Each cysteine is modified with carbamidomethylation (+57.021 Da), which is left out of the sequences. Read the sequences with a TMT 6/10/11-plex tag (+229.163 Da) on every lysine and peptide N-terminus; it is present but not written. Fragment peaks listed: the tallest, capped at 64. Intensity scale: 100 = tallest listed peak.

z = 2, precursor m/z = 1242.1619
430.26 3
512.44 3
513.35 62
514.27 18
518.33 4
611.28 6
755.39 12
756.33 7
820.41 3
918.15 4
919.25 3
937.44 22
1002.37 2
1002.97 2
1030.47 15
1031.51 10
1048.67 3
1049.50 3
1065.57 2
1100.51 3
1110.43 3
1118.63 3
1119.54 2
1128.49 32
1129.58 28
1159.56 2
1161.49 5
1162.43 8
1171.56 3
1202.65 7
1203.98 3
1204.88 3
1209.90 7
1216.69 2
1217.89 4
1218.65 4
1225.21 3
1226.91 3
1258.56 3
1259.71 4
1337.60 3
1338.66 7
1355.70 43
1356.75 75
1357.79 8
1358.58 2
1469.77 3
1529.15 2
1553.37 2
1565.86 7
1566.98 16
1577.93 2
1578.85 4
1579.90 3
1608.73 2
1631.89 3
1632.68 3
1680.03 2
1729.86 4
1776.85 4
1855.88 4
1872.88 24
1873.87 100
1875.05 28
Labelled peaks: 514.27 y4, 755.39 y6, 1161.49 y10, 1258.56 y11, 1355.70 y12, 1565.86 y14, 1872.88 y17, 937.44 y17++, 430.26 b2, 611.28 b3, 1128.49 b8, 1337.60 y12-H2O, 1338.66 y12-NH3, 513.35 b3-H3PO4, 820.41 b6-H3PO4, 1030.47 b8-H3PO4, 1100.51 a8, 756.33 y6 iso1, 1031.51 b8-H3PO4 iso1, 1129.58 b8 iso1
Leading candidate: AET[Phospho]PPLPIPPPPPDIQPLER
P(correct): 0.90
Modified residues: phosphorylation on T3
Molecular formula: C109[13C]4H181N25[15N]O34P
Theoretical neutral mass: 2482.3076 Da
Error: +0.7 ppm
Share of listed intensity explained: 47%
Cleavages seen: 8 of 19
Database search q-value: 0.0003
From protein: Homeobox and leucine zipper protein Homez (HOMEZ, Q8IX15)
Residues: 449-468
Taxon: Homo sapiens
Observed mass: 2482.309 Da

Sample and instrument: The sample analysed here came from Homo sapiens. Sample conditions: strain: HEK293T; material: cells; extract: phosphopeptide enrichment (Fe-NTA); fraction: 5. Protease used: trypsin. Tandem mass spectra were obtained on Orbitrap Fusion Lumos by means of CID fragmentation. MS2 resolution: low (0.5 m/z tolerance).